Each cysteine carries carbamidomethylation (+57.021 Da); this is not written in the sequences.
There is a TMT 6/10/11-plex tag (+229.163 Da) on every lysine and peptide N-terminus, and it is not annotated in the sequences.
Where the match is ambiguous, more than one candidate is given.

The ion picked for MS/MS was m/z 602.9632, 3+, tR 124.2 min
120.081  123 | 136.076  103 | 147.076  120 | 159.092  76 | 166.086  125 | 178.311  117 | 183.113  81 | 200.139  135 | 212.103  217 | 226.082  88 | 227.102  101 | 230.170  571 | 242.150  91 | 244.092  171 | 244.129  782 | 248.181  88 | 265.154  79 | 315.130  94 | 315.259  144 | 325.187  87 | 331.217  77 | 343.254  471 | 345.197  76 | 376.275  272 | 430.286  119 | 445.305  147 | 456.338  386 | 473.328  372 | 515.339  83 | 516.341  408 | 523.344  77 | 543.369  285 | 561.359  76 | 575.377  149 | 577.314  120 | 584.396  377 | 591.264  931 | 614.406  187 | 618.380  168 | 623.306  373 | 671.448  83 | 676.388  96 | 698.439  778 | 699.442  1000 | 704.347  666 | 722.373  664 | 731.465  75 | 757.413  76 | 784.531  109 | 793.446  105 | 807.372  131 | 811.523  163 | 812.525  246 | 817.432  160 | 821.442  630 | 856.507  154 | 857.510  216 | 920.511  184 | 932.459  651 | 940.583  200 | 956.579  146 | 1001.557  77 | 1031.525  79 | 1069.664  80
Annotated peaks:
imm(F) 120.08
y1 147.08
y2-NH3 227.10
whole tag 230.17
y2 244.13
int. NEA 315.13
b1 345.20
b3 591.26
b4 704.35
b5 817.43
b6 932.46
b7 1031.53
Ranked matches:
#1 DMDLIDVNEAFAPQ [confident]
PTMs: only the fixed ones
Elemental formula: C76[13C]4H124N17[15N]O27S
Calculated mass: 1805.8709 Da
Precursor error: -1.7 ppm
Matched intensity: 28%
Backbone bonds with an ion: 8 of 13
Source protein: 3-ketoacyl-CoA thiolase, mitochondrial (Acaa2, Q8BWT1)
Location: 313-326
Taxon: Mus musculus
Observed mass: 1805.868 Da
Cleavage: one end was not made by the enzyme

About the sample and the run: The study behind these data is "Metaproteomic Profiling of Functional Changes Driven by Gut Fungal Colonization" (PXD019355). The biological source of the sample is Mus musculus. Conditions of this sample: material: jejunal tissue. Enzymatic digestion was performed using trypsin. Acquisition details: instrument Orbitrap Fusion Lumos, fragmentation HCD.